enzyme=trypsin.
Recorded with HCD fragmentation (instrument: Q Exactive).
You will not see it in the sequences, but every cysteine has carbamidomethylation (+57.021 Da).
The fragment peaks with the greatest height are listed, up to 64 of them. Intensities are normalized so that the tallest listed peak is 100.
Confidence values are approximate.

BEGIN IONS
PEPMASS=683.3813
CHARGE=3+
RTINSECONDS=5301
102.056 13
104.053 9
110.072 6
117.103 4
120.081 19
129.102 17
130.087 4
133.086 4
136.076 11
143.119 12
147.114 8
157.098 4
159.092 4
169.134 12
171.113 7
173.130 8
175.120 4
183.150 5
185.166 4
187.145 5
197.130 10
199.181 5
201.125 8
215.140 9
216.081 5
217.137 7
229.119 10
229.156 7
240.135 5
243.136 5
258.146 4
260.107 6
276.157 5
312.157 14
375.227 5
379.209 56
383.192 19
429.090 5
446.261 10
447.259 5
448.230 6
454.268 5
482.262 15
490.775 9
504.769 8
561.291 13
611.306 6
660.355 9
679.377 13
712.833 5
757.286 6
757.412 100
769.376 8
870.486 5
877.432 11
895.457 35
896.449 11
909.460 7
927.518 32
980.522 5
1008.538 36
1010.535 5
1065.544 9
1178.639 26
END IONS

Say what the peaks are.
147.114 (y1 +K), 276.157 (y2 +E), 375.227 (y3 +V), 446.261 (y4 +A), 561.291 (y5 +D), 660.355 (y6 +V), 757.412 (y7 +P), 379.209 (y7 2+), 870.486 (y8 +L), 927.518 (y9 +G), 229.119 (b2 +VE), 679.377 (b6), 895.457 (b8 +SE), 448.230 (b8 2+), 1008.538 (b9 +L), 504.769 (b9 2+), 1178.639 (b11 +IG), 129.102 (y1-H2O), 130.087 (y1-NH3), 258.146 (y2-H2O), 877.432 (b8-H2O), 201.125 (a2), 143.119 (int(IG-CO)), 169.134 (int(PV-CO)), 171.113 (int(IG)), 197.130 (int(PV)), 215.140 (int(EI-CO)), 243.136 (int(EI)), 312.157 (int(PVD)), 383.192 (int(PVDA)), 482.262 (int(PVDAV)), 611.306 (int(PVDAVE)), 102.056 (imm E), 110.072 (imm H)

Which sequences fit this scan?
VEISHISELIGLPVDAVEK
Conf.: 0.99

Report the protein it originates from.
PCI domain-containing protein (AXG93_620s1090, A0A176VSE1), residues 474 to 492 (not unique: other genes encoding it, 1).

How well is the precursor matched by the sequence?
The calculated value is m/z 683.3807, and the resulting error is +1.0 ppm.

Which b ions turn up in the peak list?
b2, b6, b8, b9 and b11.